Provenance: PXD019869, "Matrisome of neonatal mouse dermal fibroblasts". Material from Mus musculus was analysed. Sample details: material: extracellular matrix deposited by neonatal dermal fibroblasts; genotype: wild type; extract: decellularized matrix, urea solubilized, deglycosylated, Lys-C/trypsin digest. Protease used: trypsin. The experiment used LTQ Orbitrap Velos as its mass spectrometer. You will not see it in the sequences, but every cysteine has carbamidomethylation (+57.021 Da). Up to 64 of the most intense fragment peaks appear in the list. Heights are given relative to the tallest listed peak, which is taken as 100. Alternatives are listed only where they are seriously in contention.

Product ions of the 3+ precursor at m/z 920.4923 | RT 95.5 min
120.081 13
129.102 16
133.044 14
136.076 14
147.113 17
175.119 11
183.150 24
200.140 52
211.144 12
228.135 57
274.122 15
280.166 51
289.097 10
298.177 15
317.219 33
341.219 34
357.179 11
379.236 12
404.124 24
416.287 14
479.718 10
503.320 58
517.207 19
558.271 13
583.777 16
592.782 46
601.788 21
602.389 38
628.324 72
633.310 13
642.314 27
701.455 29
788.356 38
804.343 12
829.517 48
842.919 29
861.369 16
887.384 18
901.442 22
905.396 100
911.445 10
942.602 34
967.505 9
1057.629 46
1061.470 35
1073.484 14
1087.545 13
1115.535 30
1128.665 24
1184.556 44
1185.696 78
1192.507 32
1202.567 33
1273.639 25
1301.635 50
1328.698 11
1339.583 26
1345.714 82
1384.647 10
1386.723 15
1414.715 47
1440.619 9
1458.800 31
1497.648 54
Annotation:
  905.396 b8
  1345.714 y13
  1185.696 y12
  503.320 y5
  280.166 internal-PLS-H2O
  1301.635 b12
  829.517 y8
  1414.715 b13
  1057.629 y10
  592.782 b11-H2O²⁺
  1184.556 b11-H2O
  602.389 y6
  942.602 y9
  1202.567 b11
  317.219 y3
  1458.800 y14
  1115.535 b10
  701.455 y7
  642.314 b12-H2O²⁺
  1273.639 a12
  1128.665 y11
  404.124 internal-CGAD
  183.150 internal-PL-CO
  601.788 b11²⁺
  887.384 b8-H2O
  147.113 y1
  129.102 y1-H2O
  1386.723 a13
  274.122 internal-LC
  298.177 internal-PLS
  416.287 y4
  133.044 imm. C(cam)
  1087.545 a10
  558.271 b10²⁺
  211.144 internal-PL
  804.343 b7
  357.179 internal-DIQ
  1328.698 y13-NH3
  289.097 internal-CGA
Rank 1: SDTQRDTTPLSVLCGADIQVVSVGIK (confidence 0.90)
Mods: only the fixed ones | Matched intensity: 66% | Bond coverage: 17 of 25 | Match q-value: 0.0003 | Measured neutral mass: 2758.455 Da | Residues the ladder does not order: S1-T7, P9-L10, G24-I25
Likely also present: NLIGTFMCICPPGMAR, 2+, precursor 919.43. Ions: y1 175.119, b2 228.135, b3 341.219, y6 628.324, y7 788.356, y8 901.442, y9 1061.470, y10 1192.507, y11 1339.583, y12 1440.619, y13 1497.648